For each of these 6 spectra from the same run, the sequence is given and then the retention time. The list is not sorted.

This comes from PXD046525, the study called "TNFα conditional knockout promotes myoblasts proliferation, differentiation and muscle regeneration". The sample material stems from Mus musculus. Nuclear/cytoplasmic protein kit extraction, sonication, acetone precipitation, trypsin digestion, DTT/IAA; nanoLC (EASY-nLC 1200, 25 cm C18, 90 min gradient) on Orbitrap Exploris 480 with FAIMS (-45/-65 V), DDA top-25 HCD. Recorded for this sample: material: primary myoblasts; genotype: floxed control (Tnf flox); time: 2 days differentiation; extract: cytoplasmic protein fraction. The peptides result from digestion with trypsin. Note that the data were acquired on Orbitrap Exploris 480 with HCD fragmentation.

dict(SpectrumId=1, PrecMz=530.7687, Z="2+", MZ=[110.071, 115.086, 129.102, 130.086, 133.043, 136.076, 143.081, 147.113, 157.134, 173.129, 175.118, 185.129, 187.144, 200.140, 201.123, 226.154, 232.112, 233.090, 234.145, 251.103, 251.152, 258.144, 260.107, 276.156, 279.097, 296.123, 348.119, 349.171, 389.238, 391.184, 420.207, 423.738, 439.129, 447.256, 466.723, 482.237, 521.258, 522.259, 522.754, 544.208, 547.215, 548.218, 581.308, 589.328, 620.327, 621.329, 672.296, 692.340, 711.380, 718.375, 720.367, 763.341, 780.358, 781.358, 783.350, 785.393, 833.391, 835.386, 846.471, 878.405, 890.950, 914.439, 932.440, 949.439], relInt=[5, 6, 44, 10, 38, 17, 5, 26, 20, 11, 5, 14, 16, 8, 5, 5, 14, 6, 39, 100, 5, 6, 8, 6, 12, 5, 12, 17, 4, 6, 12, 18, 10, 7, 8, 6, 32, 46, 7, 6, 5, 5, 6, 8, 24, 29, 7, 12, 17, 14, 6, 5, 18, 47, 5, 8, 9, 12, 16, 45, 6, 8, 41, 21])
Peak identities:
522.259  p-NH3²⁺
129.102  y(1)-H2O
932.440  y(8)
147.113  y(1)
835.386  y(7)
130.086  y(1)-NH3
466.723  y(8)²⁺
589.328  y(5)
914.439  b(8)
785.393  b(7)
672.296  b(6)
276.156  y(2)
720.367  y(6)
544.208  internal PDMAE
258.144  y(2)-H2O
226.154  b(2)
389.238  y(3)
Proposed peptides:
1) KPDMAEIEK, fairly confident, 90%
tR = 12.9 min

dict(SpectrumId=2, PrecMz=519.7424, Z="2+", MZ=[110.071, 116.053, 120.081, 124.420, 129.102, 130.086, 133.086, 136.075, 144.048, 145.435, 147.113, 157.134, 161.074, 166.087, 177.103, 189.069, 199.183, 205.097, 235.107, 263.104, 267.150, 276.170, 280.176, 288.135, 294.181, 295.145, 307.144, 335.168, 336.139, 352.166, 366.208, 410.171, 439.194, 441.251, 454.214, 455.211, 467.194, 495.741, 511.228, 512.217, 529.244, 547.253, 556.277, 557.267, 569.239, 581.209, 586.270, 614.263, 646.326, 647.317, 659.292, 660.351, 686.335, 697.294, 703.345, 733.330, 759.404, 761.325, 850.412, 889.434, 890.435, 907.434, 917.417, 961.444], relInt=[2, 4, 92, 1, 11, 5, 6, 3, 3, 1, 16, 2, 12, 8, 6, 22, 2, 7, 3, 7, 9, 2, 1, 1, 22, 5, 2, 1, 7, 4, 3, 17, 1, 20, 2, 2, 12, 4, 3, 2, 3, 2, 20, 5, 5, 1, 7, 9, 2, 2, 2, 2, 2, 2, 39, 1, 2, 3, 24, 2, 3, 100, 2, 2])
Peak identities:
907.434  y(7)
120.081  imm. F
703.345  y(5)
850.412  y(6)
189.069  b(2)
294.181  y(2)
556.277  y(4)
441.251  y(3)
410.171  internal FFD
147.113  y(1)
161.074  a(2)
467.194  internal GFFD
129.102  y(1)-H2O
267.150  internal FF-CO
336.139  b(3)
263.104  internal FD
205.097  internal GF
177.103  internal GF-CO
295.145  internal FF
130.086  y(1)-NH3
352.166  internal GFF
511.228  p-NH3²⁺
235.107  internal FD-CO
276.170  y(2)-H2O
Proposed peptides:
1) MGFFDFFK, confident, 99%
tR = 88.7 min

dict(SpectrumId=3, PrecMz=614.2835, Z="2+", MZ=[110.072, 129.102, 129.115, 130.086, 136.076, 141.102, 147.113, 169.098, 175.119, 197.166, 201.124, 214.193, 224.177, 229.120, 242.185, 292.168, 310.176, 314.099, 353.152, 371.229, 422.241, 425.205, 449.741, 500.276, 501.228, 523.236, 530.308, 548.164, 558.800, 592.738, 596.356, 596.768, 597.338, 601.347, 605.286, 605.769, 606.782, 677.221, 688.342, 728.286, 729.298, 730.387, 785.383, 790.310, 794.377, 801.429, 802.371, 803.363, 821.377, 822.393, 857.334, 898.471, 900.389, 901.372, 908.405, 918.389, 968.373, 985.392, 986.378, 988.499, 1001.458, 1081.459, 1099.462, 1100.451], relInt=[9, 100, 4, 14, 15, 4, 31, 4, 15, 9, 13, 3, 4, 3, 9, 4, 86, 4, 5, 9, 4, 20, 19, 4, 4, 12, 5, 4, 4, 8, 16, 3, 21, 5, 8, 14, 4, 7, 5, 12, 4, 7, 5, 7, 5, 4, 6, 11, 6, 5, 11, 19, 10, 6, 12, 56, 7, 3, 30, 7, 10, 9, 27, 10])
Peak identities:
129.102  y(1)-H2O
310.176  y(2)
918.389  b(8)
147.113  y(1)
986.378  y(8)
1099.462  y(9)
425.205  y(3)
136.076  imm. Y
130.086  y(1)-NH3
605.769  p-NH3²⁺
728.286  y(6)
803.363  b(7)
857.334  y(7)
371.229  b(3)
1081.459  b(9)
242.185  b(2)
968.373  y(8)-H2O
901.372  b(8)-NH3
688.342  b(6)
500.276  b(4)
224.177  b(2)-H2O
292.168  y(2)-H2O
214.193  a(2)
Proposed peptides:
1) KLEEGMDN(+0.98)YK, confident, 99%
tR = 13.1 min

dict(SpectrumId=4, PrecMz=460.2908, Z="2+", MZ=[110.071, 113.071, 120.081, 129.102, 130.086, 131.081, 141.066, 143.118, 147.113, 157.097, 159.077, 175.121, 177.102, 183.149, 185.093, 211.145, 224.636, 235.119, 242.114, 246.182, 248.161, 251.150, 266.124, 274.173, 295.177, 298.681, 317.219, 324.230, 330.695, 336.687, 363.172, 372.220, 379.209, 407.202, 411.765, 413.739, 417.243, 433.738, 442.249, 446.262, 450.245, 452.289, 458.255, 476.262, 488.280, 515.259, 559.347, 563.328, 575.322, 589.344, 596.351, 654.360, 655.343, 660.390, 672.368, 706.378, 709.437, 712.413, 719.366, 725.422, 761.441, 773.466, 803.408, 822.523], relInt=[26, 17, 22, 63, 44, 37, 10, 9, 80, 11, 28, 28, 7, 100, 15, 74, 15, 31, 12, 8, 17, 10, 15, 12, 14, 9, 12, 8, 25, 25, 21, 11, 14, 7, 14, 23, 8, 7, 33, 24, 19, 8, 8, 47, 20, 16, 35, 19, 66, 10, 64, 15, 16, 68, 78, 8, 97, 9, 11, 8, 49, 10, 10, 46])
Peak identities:
183.149  a(2)
709.437  y(6)
147.113  y(1)
211.145  b(2)
660.390  b(6)
596.351  y(5)
129.102  y(1)-H2O
822.523  y(7)
130.086  y(1)-NH3
110.071  imm. H
330.695  b(6)²⁺
450.245  internal IHQA
266.124  internal HQ
295.177  b(5)²⁺
411.765  y(7)²⁺
379.209  internal IHQ
773.466  b(7)
589.344  b(5)
251.150  internal IH
298.681  y(5)²⁺
324.230  b(3)
Proposed peptides:
1) PLIHQALK, confident, 98%
tR = 35.1 min

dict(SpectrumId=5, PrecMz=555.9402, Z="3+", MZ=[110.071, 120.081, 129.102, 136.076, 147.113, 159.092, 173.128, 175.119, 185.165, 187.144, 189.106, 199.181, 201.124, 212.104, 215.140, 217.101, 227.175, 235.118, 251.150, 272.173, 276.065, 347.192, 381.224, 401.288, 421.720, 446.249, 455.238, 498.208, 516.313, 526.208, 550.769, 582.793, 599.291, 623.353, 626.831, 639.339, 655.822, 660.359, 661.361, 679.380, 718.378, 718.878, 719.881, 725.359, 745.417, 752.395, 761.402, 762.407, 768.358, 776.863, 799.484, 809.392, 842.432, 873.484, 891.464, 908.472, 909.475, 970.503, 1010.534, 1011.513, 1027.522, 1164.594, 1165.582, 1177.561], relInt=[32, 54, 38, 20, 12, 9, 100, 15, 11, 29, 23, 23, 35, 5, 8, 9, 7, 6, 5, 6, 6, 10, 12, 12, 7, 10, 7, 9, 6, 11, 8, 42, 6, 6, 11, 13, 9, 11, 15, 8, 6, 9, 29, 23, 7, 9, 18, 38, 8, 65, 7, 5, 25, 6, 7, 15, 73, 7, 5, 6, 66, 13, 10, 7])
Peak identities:
1027.522  y(8)
776.863  y(13)²⁺
582.793  y(9)²⁺
110.071  imm. H
842.432  y(6)
189.106  a(2)
725.359  y(12)²⁺
136.076  imm. Y
661.361  y(5)-H2O
175.119  y(1)
1164.594  y(9)
639.339  y(10)²⁺
401.288  y(3)
217.101  b(2)
679.380  y(5)
768.358  y(13)-NH3²⁺
421.720  y(6)²⁺
970.503  y(7)
276.065  internal CGD
516.313  y(4)
Proposed peptides:
1) ICGDIHGQYYDLLR, confident, 99%
tR = 55.7 min

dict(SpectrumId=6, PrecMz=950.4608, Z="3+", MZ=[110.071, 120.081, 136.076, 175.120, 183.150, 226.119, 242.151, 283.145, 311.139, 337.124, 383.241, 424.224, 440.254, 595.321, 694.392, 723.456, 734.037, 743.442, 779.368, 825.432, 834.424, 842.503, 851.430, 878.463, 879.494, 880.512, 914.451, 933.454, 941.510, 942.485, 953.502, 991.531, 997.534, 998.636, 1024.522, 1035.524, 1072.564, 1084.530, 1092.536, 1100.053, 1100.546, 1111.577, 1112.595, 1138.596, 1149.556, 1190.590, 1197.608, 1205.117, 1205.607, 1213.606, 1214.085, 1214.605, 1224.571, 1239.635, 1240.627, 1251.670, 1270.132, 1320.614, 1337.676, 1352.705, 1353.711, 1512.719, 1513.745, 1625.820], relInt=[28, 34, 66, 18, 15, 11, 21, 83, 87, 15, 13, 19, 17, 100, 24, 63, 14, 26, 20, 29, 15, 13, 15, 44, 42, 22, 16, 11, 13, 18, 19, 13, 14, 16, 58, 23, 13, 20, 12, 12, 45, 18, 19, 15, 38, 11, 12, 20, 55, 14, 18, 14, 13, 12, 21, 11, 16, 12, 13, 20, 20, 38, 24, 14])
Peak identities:
595.321  y(5)
311.139  b(2)
283.145  a(2)
136.076  imm. Y
1024.522  y(9)
1512.719  y(13)
1149.556  y(21)²⁺
120.081  imm. F
825.432  y(7)
110.071  imm. H
694.392  y(6)
242.151  internal IQ
1353.711  y(12) isotope
1352.705  y(12)
953.502  y(8)
424.224  b(3)
1270.132  y(23)²⁺
1625.820  y(14)
1224.571  b(11)
383.241  y(3)
1092.536  y(19)²⁺
1251.670  y(11)
Proposed peptides:
1) FYIQGGDWGSLIC(+57.02)TNIAQMVPN(+0.98)HVK, confident, 98%
tR = 86.8 min